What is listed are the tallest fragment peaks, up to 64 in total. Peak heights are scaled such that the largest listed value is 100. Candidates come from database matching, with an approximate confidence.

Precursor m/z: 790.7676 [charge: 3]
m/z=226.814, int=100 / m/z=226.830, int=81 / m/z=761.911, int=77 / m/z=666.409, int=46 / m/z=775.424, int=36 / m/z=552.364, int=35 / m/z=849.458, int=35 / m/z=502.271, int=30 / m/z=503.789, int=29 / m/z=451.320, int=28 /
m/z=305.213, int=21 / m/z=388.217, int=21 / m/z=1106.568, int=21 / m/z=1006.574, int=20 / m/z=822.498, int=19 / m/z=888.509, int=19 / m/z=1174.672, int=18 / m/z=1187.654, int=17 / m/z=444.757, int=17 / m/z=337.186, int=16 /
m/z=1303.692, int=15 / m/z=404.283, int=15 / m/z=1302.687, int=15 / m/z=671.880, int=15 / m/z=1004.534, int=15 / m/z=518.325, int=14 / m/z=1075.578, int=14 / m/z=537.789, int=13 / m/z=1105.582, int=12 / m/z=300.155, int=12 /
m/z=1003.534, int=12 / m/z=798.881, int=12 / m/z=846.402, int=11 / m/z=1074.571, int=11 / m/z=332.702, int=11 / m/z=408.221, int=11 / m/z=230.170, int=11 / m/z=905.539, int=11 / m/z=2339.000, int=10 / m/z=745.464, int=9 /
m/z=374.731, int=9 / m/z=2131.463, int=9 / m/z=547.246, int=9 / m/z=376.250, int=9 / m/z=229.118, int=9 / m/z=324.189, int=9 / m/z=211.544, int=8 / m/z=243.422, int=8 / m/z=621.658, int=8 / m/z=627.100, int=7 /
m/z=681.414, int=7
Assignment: (tmtpro)-VNEQIDALDVM(ox)GVNTK(tmtpro)
Posterior probability: 99%
Other candidates: -
Modifications: a TMTpro tag on the N-terminus, oxidation on M11 and a TMTpro tag on K16 | Chemical formula: C89[13C]14H174N22[15N]4O34S | Monoisotopic mass: 2369.2758 Da | Share of listed intensity explained: 36% | Protein match: ABC-type organic solvent resistance transport system permease protein (Bd3123, Q6MIN1)
What each peak is: 300.155: internal IDA; 305.213: tag ion; 374.731: y4-NH3++; 404.283: b1; 451.320: y1; 518.325: b2; 552.364: y2; 666.409: y3; 775.424: b4; 822.498: y5; 888.509: b5; 905.539: y6-CH4SO; 1003.534: b6; 1004.534: b6 M+1; 1074.571: b7; 1075.578: b7 M+1; 1187.654: b8; 1302.687: b9; 1303.692: b9 M+1

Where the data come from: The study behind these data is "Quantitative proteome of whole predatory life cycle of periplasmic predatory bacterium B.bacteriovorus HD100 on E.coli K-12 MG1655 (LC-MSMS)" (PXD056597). organism=Bdellovibrio bacteriovorus HD100. The sample: strain: HD100 and K-12 MG1655; material: cell pellet; genotype: wild type; medium: Ca/HEPES buffer. Digest: trypsin. Measurements were performed with Orbitrap Fusion Lumos as the instrument.